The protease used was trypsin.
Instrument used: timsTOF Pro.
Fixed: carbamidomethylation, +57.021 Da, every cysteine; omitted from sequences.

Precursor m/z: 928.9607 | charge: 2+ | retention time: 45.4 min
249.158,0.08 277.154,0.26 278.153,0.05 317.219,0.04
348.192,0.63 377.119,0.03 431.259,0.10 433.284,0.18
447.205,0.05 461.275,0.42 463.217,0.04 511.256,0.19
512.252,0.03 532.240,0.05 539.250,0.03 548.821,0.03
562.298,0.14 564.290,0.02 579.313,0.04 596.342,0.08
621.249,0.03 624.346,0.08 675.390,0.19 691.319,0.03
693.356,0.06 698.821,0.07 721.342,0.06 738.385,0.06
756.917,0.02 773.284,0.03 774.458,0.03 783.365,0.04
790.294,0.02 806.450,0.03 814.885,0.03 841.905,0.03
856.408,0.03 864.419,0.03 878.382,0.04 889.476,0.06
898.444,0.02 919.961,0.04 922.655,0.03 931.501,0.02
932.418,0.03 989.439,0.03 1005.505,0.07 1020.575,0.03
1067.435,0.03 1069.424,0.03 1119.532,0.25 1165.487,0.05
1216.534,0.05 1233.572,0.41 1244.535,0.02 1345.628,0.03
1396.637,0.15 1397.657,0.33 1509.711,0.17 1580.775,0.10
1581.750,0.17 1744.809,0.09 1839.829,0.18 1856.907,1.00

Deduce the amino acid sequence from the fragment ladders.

Neutral mass 1855.907 Da (precursor m/z 928.9607, 2+).

y series, C-terminal residue first, counted from water plus a proton (19.018):
y? 317.219: +298.201 = an unread stretch
y? 431.259: +114.040 = N
y? 562.298: +131.039 = M
y? 675.390: +113.092 = L/I
y? 774.458: +99.068 = V
y? 889.476: +115.018 = D
y? 1119.532: +230.056 = tentatively D + D
y? 1233.572: +114.040 = N
y? 1396.637: +163.065 = Y
y? 1509.711: +113.074 = L/I
Going from the last y ion to the whole peptide (MH+): 347.20 = an unread stretch

b ions: N-terminus first, starting mass one proton (1.007):
b2 277.154: +276.147 = a mass that would fit L/I + Y
b3 348.192: +71.038 = A
b4 461.275: +113.083 = L/I
b5 624.346: +163.071 = Y
b6 738.385: +114.039 = N

Result: (276.147 Da)ALYN(230.056 Da)DVLMN(298.201 Da), incomplete where a mass is shown. L is written for L/I.

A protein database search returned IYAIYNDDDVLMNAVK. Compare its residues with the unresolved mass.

276.147 = IY (calculated 276.147)
230.056 = DD (calculated 230.054)
298.201 = AVK (calculated 298.200)
Whole peptide: calculated 1855.903 Da, measured 1855.907.

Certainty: very strong
Marked peaks:
317.219 y3
431.259 y4
562.298 y5
675.390 y6
774.458 y7
889.476 y8
1119.532 y10
1233.572 y11
1396.637 y12
698.821 y12++
1509.711 y13
1580.775 y14
277.154 b2
348.192 b3
461.275 b4
624.346 b5
738.385 b6
1216.534 y11-NH3
721.342 b6-NH3
1165.487 b10-NH3
249.158 a2
596.342 a5
919.961 parent-H2O++
1856.907 parent
511.256 int. YAIY